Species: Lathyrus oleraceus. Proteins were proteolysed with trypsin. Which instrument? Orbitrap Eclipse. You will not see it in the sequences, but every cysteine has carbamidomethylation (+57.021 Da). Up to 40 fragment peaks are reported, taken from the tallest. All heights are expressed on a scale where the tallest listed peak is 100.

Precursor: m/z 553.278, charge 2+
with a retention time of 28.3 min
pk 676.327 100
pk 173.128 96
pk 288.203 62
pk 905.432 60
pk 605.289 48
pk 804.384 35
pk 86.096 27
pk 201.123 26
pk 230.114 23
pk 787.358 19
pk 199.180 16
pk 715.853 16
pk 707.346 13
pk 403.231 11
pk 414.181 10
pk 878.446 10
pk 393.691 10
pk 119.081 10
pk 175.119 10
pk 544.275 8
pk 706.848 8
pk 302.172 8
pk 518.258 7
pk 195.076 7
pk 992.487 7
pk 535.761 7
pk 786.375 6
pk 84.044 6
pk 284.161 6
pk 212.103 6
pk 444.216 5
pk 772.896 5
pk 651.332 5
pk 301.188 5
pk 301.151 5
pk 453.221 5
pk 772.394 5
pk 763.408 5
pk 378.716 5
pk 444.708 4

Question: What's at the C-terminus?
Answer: That is arginine (R).

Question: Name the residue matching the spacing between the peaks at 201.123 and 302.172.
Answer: Difference 101.049, in line with threonine (T) (residue mass 101.048).

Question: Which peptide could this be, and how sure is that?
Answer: SLTQASDDLR
Estimated confidence: 99%

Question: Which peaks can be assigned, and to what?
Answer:
mz,ion
676.327,y6
173.128,a2
288.203,y2
905.432,y8
605.289,y5
804.384,y7
86.096,immonium L/I
201.123,b2
230.114,TQ internal
787.358,y7-NH3
403.231,y3
393.691,y7-H2O++
175.119,y1
544.275,parent-H2O++
302.172,b3
518.258,y4
786.375,y7-H2O
84.044,immonium Q-NH3
284.161,b3-H2O
212.103,TQ-H2O internal
444.216,y8-H2O++
301.151,TQA internal
453.221,y8++
444.708,y8-NH3++

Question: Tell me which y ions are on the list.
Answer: y1, y2, y3, y4, y5, y6, y7 and y8.

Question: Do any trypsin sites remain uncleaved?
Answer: No missed sites.

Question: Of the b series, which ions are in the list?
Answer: b2 and b3.

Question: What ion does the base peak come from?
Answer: It is y6 at m/z 676.327: the last 6 residues (ASDDLR), charge 1+.